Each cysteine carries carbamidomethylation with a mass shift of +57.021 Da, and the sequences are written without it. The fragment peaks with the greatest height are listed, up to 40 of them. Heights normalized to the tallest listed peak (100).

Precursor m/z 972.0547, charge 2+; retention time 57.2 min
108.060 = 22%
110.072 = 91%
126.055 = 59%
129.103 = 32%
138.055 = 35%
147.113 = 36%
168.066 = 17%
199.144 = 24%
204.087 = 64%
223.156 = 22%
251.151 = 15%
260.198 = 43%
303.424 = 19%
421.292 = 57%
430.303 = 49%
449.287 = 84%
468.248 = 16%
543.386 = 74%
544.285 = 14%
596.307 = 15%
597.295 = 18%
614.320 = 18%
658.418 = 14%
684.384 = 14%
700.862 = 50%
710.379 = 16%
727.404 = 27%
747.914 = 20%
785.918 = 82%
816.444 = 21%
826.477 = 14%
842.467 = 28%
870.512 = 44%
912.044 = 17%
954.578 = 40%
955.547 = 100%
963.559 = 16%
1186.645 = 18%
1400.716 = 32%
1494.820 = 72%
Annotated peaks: 110.072 = Imm-H, 129.103 = y1-H2O, 147.113 = y1, 199.144 = b2, 223.156 = int. LH-CO, 251.151 = int. LH, 260.198 = y2, 421.292 = a4, 430.303 = y4, 449.287 = b4, 543.386 = y5, 544.285 = b8++, 658.418 = y6, 700.862 = b11++, 747.914 = y12++, 785.918 = b13++, 816.444 = y13++, 842.467 = b14++, 1400.716 = b11, 1494.820 = y12
Sequence: VVLHPN[+203.0794]HSVVDIGLIK
Conf.: 0.70
Also possible: VVLHPNHS[+203.0794]VVDIGLIK 0.15; other 0.15
Source protein: Haptoglobin (Hp, Q61646); Location: 177-192; Taxon: Mus musculus; Precursor neutral mass: 1942.095 Da

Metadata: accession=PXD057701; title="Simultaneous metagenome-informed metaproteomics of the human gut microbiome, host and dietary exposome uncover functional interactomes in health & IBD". The study covers Homo sapiens and Mus musculus. Enzyme: trypsin. Fragmentation | HCD.